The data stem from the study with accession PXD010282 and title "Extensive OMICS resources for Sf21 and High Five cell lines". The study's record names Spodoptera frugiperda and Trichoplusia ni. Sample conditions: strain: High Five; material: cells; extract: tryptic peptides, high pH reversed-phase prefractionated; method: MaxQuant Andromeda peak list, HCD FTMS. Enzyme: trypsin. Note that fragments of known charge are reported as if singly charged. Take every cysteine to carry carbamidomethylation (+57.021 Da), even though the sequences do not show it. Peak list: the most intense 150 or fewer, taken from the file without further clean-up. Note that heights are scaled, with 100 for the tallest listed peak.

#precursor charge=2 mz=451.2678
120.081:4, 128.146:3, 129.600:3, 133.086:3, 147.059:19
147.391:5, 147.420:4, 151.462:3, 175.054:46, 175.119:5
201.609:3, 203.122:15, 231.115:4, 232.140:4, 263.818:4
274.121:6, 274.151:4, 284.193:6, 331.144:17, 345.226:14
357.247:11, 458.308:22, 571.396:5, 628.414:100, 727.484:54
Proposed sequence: (carb)-MVGLIIGR, 90%
Modified residues: carbamylation on the N-terminus
Molecular formula: C39H72N12O10S
Residues the ladder does not order: none
Fragment matches: 147.06 is a1, 175.05 is b1, 175.12 is y1, 232.14 is y2, 274.12 is b2, 331.14 is b3, 345.23 is y3, 458.31 is y4, 571.40 is y5, 628.41 is y6, 727.48 is y7